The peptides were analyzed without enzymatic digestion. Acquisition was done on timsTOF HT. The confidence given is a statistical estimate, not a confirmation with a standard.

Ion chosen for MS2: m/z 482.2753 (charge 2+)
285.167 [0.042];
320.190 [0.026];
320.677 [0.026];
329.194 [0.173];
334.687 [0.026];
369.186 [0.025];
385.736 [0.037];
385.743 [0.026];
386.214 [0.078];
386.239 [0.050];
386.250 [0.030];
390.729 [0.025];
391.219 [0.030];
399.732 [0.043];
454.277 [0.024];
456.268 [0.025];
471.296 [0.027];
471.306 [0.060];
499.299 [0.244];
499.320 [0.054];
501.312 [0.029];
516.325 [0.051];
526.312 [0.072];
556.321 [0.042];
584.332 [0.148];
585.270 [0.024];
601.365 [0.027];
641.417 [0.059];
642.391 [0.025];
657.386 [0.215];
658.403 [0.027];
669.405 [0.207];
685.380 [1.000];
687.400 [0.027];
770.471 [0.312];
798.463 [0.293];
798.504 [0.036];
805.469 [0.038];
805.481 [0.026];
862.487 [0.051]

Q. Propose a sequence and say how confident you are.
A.
1. TGARIWLF 99%

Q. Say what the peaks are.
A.
685.380 → b6+
798.463 → b7+
499.299 → b5+
657.386 → a6+
386.214 → b4+
471.306 → a5+
862.487 → y7+
399.732 → b7++
285.167 → GAR internal
805.469 → y6+
391.219 → b7-NH3++
390.729 → b7-H2O++
456.268 → RIW internal
369.186 → b4-NH3+